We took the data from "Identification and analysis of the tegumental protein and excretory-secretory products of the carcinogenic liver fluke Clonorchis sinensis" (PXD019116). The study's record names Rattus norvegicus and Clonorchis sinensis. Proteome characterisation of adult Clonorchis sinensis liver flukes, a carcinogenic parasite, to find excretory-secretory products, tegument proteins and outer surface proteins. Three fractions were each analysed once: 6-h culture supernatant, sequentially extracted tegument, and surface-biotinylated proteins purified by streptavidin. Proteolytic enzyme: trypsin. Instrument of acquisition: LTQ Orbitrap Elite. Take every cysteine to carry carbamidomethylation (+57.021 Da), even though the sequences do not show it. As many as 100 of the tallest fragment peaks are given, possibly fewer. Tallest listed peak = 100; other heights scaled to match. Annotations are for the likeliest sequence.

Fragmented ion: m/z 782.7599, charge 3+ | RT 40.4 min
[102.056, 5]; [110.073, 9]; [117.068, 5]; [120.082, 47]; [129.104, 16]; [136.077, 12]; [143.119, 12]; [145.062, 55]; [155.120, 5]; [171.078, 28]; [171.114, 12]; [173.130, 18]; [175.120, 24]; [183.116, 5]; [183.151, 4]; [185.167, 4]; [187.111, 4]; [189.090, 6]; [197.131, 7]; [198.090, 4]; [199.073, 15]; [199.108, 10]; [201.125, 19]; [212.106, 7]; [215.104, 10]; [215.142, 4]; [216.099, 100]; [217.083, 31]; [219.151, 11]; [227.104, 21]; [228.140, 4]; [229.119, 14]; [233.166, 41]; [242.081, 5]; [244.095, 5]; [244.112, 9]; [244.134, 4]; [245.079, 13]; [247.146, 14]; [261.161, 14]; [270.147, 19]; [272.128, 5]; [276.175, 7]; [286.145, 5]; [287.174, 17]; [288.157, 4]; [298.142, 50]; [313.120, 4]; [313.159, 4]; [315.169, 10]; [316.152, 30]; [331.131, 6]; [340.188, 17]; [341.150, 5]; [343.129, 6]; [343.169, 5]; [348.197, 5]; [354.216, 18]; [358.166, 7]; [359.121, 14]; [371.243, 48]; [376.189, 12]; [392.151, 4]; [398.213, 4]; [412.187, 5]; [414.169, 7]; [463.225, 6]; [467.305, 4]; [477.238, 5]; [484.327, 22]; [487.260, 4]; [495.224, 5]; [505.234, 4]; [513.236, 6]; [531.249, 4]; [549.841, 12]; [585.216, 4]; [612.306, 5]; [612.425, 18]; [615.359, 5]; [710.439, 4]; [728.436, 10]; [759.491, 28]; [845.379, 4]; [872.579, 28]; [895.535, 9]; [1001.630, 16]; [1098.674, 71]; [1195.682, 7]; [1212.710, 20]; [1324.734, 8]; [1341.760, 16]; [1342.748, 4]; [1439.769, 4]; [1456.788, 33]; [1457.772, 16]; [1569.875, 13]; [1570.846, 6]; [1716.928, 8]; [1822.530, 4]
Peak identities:
175.120: y1
371.243: y3
484.327: y4
612.425: y5
759.491: y6
872.579: y7
1001.630: y8
1098.674: y9
549.841: y9²⁺
1212.710: y10
1341.760: y11
1456.788: y12
1569.875: y13
1716.928: y14
145.062: b2
216.099: b3
315.169: b4
531.249: b6
354.216: y3-NH3
467.305: y4-NH3
1195.682: y10-NH3
1324.734: y11-NH3
1439.769: y12-NH3
198.090: b3-H2O
412.187: b5-H2O
513.236: b6-H2O
612.306: b7-H2O
117.068: a2
287.174: a4
143.119: int AV-CO
171.114: int AV
173.130: int TV-CO
183.116: int TV-H2O
187.111: int VD-CO
189.090: int DT-CO
197.131: int PV
199.073: int DT-H2O
199.108: int PE-CO
201.125: int TV
212.106: int NP
215.104: int VD
217.083: int DT
219.151: int VF-CO
227.104: int PE
229.119: int ID
233.166: int FI-CO
244.095: int EN
245.079: int DE
247.146: int VF
261.161: int FI
298.142: int VDT-H2O
316.152: int VDT
340.188: int PEL
341.150: int ENP
358.166: int IDE
359.121: int DEN
376.189: int FID
487.260: int PELF
505.234: int FIDE
728.436: int PELFKL
102.056: immonium E
120.082: immonium F
Proposed sequence: SGAVDTVFIDENPELFKLPVR
Probability: 0.99
Close rivals: -
PTMs: none
Formula: C107H168N26O33
Calculated mass: 2345.2267 Da
Precursor error: +13.3 ppm
Explained intensity: 81%
Cleavages seen: 17 of 20
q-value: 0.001
Protein: Pyruvate carboxylase (CSKR_100146, A0A8T1LZE6)
Precursor neutral mass: 2345.258 Da
Peptide ends: one end was not made by the enzyme
Residues the ladder does not order: S1-G2, D5-T6, P19-V20